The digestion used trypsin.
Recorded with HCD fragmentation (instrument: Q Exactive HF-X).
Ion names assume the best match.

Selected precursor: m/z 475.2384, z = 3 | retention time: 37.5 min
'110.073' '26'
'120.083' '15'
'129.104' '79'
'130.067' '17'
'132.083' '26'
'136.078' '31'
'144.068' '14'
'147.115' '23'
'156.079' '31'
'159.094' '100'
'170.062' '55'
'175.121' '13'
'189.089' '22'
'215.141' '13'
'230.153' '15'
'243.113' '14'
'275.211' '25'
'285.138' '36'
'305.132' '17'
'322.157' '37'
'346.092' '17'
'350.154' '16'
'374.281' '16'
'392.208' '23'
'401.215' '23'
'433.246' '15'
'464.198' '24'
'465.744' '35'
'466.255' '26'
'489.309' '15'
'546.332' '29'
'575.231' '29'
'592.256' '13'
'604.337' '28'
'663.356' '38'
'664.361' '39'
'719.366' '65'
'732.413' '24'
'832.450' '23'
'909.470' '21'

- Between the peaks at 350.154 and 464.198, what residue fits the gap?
  The residue mass of asparagine (N) is 114.043, which matches the gap of 114.044.

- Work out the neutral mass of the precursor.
  Applying (m/z − 1.00728) × 3 yields 1422.693 Da.

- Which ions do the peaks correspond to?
  147.115,y1 +K
275.211,y2 +K
374.281,y3 +V
489.309,y4 +D
604.337,y5 +D
719.366,y6 +D
832.450,y7 +L
350.154,b2 +WY
464.198,b3 +N
592.256,b4 +Q
129.104,y1-H2O
575.231,b4-NH3
322.157,a2
346.092,internal DDD
136.078,Y immonium
159.094,W immonium

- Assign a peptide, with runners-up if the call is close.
  WYNQLDDDVKK - 0.99

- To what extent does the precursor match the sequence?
  The computed m/z is 475.2333; the error is therefore +10.8 ppm.

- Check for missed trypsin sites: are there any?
  The peptide has 1, after K10.

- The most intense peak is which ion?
  What appears at m/z 159.094 is W immonium, namely the immonium ion of tryptophan.